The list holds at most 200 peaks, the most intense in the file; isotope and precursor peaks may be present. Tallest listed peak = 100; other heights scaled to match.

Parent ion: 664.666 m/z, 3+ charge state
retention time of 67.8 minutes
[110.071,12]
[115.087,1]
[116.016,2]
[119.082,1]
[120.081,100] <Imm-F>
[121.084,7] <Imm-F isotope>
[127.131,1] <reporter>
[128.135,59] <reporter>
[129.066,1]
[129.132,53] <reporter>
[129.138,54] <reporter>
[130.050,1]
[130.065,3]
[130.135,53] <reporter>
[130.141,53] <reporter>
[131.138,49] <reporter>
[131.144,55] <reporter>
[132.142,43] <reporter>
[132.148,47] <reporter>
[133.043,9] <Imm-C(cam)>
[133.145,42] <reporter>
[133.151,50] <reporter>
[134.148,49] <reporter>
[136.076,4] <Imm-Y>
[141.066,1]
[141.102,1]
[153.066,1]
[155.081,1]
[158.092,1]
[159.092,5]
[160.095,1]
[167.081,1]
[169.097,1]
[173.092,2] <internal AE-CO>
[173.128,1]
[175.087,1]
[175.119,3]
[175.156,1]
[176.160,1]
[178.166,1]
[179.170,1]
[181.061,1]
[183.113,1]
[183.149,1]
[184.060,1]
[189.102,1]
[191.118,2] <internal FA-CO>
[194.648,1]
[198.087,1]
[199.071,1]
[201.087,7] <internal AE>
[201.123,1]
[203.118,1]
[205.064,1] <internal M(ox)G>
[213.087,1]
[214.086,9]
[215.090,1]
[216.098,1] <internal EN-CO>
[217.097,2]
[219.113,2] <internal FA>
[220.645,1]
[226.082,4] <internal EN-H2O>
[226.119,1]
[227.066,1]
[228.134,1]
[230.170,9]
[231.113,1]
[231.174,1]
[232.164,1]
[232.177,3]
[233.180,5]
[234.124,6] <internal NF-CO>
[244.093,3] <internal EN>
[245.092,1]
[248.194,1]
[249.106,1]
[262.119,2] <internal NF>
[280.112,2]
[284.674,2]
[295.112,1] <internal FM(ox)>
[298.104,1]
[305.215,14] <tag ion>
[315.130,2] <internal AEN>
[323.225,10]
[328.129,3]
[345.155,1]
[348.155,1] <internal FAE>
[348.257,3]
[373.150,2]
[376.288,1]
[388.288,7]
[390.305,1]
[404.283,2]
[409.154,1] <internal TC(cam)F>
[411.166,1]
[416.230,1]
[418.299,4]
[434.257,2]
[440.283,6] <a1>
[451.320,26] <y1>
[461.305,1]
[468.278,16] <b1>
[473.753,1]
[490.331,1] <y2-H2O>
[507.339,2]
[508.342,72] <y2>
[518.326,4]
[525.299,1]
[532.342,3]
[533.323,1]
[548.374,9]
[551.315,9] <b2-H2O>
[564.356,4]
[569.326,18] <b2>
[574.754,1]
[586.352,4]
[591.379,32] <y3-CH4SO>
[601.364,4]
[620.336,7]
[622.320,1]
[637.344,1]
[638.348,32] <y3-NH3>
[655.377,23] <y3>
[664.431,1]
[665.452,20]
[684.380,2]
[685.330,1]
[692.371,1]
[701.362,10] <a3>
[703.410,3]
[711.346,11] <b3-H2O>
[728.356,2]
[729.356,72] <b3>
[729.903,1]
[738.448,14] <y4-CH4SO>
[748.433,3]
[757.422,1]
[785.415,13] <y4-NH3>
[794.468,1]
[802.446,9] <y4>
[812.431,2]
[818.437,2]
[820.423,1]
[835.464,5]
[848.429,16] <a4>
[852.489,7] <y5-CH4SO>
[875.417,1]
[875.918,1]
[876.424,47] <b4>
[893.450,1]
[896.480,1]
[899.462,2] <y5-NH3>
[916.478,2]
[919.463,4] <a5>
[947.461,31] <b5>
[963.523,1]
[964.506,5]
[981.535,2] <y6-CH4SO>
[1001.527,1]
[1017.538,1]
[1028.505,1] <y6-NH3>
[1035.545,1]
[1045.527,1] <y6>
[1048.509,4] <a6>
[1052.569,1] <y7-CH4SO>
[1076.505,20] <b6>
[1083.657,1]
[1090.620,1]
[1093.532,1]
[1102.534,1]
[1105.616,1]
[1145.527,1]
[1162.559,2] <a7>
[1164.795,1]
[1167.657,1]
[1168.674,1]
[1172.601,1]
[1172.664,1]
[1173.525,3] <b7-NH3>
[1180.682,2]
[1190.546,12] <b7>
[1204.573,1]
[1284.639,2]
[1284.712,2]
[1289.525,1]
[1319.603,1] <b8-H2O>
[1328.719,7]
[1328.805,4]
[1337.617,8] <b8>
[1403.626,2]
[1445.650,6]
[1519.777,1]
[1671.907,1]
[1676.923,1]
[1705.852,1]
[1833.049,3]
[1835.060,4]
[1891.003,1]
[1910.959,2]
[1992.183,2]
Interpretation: (tmtpro)-YTC(cam)FAENFM(ox)GK(tmtpro), almost certain, 99%
Modifications: a TMTpro tag on the N-terminus, carbamidomethylation on C3, oxidation on M9 and a TMTpro tag on K11; Elemental formula: C77[13C]14H136N16[15N]4O25S2; Monoisotopic mass: 1990.9778 Da; Intensity explained: 82%; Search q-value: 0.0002; Protein match: Contactin-2 (Cntn2, P22063); Observed mass: 1990.976 Da; Residues whose order the peaks leave open: none

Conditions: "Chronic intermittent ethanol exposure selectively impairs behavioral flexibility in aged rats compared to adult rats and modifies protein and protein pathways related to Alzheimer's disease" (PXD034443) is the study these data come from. Source organism: Rattus norvegicus. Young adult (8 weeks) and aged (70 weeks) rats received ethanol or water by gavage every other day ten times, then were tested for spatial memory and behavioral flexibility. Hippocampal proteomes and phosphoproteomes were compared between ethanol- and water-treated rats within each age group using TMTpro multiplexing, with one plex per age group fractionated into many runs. The sample: material: hippocampus; time: aged (70 weeks old at start); tmt mix: ethanol gavage and water gavage rats; fraction: 8. The digestion used trypsin. The experiment used Q Exactive HF as its mass spectrometer.